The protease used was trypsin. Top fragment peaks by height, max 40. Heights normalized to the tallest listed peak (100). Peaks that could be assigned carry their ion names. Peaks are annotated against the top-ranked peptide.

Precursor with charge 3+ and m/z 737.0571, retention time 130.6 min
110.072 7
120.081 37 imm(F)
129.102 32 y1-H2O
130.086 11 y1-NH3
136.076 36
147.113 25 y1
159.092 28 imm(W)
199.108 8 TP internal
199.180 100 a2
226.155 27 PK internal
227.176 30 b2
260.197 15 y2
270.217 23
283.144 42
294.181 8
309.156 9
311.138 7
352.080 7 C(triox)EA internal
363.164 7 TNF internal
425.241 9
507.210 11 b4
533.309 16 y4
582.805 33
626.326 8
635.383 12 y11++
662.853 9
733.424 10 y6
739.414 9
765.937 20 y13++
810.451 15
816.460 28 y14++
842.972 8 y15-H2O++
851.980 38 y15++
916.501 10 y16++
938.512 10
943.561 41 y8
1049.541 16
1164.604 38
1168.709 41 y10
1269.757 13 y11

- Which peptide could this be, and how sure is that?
  LIC(triox)EATNFTPKPITVSWLK [0.90]

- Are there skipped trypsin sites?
  None present.

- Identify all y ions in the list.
  y1, y2, y4, y6, y8, y10, y11, y13, y14, y15 and y16.